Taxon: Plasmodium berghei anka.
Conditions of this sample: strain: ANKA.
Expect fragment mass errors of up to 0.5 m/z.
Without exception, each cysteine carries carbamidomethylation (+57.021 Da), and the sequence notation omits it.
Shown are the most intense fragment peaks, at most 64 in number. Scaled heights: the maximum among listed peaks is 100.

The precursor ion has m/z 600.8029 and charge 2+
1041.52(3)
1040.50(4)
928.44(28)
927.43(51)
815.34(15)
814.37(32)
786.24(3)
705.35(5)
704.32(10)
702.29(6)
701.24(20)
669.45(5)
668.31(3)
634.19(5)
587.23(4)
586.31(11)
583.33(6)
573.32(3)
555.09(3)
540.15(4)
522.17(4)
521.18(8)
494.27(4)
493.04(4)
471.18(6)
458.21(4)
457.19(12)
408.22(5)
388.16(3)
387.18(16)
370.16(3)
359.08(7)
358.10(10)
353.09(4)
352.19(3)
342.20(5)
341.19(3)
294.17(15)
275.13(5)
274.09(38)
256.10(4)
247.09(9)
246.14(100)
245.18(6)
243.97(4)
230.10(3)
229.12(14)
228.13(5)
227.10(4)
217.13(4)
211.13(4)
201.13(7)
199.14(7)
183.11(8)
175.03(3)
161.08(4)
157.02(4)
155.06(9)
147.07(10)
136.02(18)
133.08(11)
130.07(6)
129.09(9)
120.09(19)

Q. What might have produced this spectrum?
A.
  CLILDEYFK [99%]

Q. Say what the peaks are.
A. 147.07 is y1+, 294.17 is y2+, 457.19 is y3+, 586.31 is y4+, 701.24 is y5+, 814.37 is y6+, 927.43 is y7+, 1040.50 is y8+, 274.09 is b2+, 387.18 is b3+, 129.09 is y1-H2O+, 256.10 is b2-H2O+, 133.08 is a1+, 246.14 is a2+, 120.09 is immonium F, 136.02 is immonium Y, 388.16 is b3+ iso1, 458.21 is y3+ iso1, 587.23 is y4+ iso1, 702.29 is y5+ iso1, 815.34 is y6+ iso1, 928.44 is y7+ iso1, 1041.52 is y8+ iso1

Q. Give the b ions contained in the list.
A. b2 and b3.